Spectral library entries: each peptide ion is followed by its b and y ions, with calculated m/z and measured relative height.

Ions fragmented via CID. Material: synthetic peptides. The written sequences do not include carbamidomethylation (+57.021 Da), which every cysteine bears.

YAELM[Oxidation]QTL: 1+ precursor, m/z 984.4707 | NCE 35
361.208[3%] <y(3)>;364.150[4%] <b(3)>;477.234[7%] <b(4)>;508.244[22%] <y(4)>;621.328[17%] <y(5)>
624.270[32%] <b(5)>;750.370[8%] <y(6)>;752.328[53%] <b(6)>;821.407[2%] <y(7)>;853.376[100%] <b(7)>

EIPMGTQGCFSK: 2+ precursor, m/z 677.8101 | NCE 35
556.747[100%] <y(10)(2+)>;598.265[2%] <y(5)>;726.324[1%] <y(6)>;884.393[3%] <y(8)>;1112.486[7%] <y(10)>

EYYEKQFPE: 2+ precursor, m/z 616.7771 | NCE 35
245.113[100%] <y(2)>;293.113[12%] <b(2)>;357.161[1%] <b(5)(2+)>;392.182[17%] <y(3)>;456.177[2%] <b(3)>
470.724[21%] <y(7)(2+)>;520.240[4%] <y(4)>;543.251[7%] <b(8)(2+)>;552.256[4%] <y(8)(2+)>;585.219[4%] <b(4)>
648.335[26%] <y(5)>;713.314[1%] <b(5)>;777.378[15%] <y(6)>;841.373[5%] <b(6)>;940.441[19%] <y(7)>
988.441[46%] <b(7)>

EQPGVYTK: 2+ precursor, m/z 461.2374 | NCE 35
147.113[3%] <y(1)>;248.160[5%] <y(2)>;258.108[16%] <b(2)>;332.687[97%] <y(6)(2+)>;411.224[100%] <y(3)>
412.183[20%] <b(4)>;510.292[2%] <y(4)>;511.251[1%] <b(5)>;567.314[4%] <y(5)>;664.366[81%] <y(6)>
775.362[7%] <b(7)>

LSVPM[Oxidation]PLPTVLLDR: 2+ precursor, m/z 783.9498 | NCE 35
516.314[1%] <y(4)>;634.358[100%] <y(11)(2+)>;683.892[6%] <y(12)(2+)>;813.483[6%] <y(7)>;1023.620[19%] <y(9)>
1267.708[4%] <y(11)>

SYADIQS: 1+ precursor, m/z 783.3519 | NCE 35
234.108[4%] <y(2)>;251.103[2%] <b(2)>;322.140[2%] <b(3)>;347.193[4%] <y(3)>;437.167[19%] <b(4)>
462.219[2%] <y(4)>;533.257[8%] <y(5)>;550.251[100%] <b(5)>;678.309[75%] <b(6)>